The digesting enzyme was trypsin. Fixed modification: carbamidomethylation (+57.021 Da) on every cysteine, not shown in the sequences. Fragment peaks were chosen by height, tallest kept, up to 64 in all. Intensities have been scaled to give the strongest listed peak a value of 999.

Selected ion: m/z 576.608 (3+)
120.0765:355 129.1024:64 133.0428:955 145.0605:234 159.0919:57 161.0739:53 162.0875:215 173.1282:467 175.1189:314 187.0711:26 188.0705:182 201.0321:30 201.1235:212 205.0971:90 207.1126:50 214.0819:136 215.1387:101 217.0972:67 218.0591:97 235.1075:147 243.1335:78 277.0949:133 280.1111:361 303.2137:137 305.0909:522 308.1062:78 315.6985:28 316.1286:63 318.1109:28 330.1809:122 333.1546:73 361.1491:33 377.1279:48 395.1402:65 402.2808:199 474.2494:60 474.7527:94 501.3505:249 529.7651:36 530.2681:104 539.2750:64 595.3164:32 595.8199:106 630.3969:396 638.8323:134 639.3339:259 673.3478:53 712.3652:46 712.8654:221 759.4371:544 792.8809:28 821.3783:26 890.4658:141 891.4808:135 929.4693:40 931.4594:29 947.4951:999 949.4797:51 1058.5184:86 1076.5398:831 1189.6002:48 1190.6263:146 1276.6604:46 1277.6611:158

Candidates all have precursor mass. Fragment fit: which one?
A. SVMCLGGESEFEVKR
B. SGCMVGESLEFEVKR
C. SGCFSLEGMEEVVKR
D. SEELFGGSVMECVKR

Option C, SGCFSLEGMEEVVKR.

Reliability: 99%
Peak identities:
175.12 y1
303.21 y2
402.28 y3
501.35 y4
630.40 y5
315.70 y5^2
759.44 y6
947.50 y8
474.25 y8^2
1076.54 y9
595.32 y10^2
1276.66 y11
638.83 y11^2
712.37 y12^2
145.06 b2
305.09 b3
1058.52 y9-H2O
529.77 y9-H2O^2
277.09 a3
173.13 SL-CO internal
187.07 EG internal
201.12 SL internal
207.11 FS-CO internal
215.14 LE-CO internal
217.10 FS-H2O internal
218.06 GC internal
235.11 FS internal
243.13 LE internal
280.11 CF-CO internal
308.11 CF internal
318.11 EGM internal
377.13 CFS-H2O internal
395.14 CFS internal
133.04 C(cam) immonium